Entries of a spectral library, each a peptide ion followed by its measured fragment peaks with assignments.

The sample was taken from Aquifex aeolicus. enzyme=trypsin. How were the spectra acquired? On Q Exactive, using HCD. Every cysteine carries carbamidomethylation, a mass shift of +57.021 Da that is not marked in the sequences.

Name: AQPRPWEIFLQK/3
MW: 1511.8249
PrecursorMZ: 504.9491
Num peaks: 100
155.081 5
157.097 38
166.050 22
167.055 19
168.056 4
172.108 4 a2
175.119 8
183.076 34 b2-NH3
183.149 17
185.091 28
195.113 3
197.128 6
199.180 4
200.103 28 b2
211.144 12
213.087 4
215.139 22
233.164 4
239.094 3
239.150 3
240.133 5
242.149 3
243.133 11
254.160 15
257.160 10 y2-H2O
258.144 18 y2-NH3
260.196 4
261.159 4
275.171 10 y2
280.165 5
281.051 3
284.122 7
298.175 10
299.061 20
300.062 24
301.059 14
303.176 10
340.186 7
344.976 5
345.975 5
356.219 7
357.249 64
359.027 4
360.028 4
361.026 3
388.255 10 y3
390.212 5
400.983 15
413.166 19
415.035 4
416.037 11
417.034 10
418.994 69
427.217 11
432.219 15
453.268 7
461.801 53
463.745 7
470.333 16
475.265 3
489.056 5
496.312 3
512.234 10
520.288 4
522.292 4
526.259 3
535.325 7 y4
540.302 9
545.303 25
566.355 5
583.416 23
611.304 6
625.388 3
635.374 4
648.402 5 y5
648.860 11 y10-NH3++
653.384 10
655.293 3
657.371 100 y10++
659.391 8
666.335 16
694.452 5
712.459 61
712.887 4 y11-NH3++
713.472 10
751.428 3
757.457 10
779.420 18
825.543 55
865.428 3 b7
898.483 5
922.588 5
926.486 29
1011.576 14
1039.570 26
1056.598 3
1060.582 10 y8
1139.638 4
1167.628 15
1171.632 3
Conf.: 0.99